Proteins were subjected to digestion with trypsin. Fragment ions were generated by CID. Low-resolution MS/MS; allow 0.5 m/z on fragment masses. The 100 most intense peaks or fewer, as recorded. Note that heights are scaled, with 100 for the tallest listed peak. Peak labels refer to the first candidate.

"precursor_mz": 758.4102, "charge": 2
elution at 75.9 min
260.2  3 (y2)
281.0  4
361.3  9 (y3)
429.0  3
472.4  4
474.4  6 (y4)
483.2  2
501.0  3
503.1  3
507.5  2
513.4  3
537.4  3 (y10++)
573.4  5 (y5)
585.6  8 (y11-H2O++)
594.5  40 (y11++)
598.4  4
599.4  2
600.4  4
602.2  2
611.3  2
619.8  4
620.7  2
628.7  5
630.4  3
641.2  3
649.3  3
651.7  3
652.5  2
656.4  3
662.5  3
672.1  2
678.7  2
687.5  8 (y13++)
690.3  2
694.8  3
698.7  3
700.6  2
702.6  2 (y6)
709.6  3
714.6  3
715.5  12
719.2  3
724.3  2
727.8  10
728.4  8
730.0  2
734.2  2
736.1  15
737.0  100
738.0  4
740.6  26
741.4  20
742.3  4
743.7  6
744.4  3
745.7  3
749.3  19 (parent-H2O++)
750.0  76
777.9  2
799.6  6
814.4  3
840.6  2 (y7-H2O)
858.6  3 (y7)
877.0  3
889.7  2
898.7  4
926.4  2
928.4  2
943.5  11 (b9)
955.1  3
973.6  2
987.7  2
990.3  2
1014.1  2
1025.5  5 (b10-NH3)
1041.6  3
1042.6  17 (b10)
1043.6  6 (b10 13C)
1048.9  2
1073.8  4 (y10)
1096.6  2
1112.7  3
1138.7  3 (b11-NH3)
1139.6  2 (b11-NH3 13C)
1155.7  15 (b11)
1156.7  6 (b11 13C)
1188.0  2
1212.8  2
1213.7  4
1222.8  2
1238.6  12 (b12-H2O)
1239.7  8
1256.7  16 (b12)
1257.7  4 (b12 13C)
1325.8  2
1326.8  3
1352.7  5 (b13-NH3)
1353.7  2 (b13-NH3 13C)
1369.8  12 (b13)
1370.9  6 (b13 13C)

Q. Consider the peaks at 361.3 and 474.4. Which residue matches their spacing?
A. The separation is 113.1, consistent with leucine or isoleucine (L/I) at residue mass 113.1.

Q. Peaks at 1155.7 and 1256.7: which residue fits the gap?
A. The gap equals 101.0 and corresponds to threonine (T), which has a residue mass of 101.0.

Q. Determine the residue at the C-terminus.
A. Lysine, symbol K.

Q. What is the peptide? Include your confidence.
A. [Carbamyl]-VADNSGAREVLTIK
Assignment confidence: high, 90%

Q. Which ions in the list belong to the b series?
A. b9, b10, b11, b12 and b13.

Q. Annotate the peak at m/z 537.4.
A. m/z 537.4 represents y10++, namely the last 10 residues (SGAREVLTIK), charge 2+.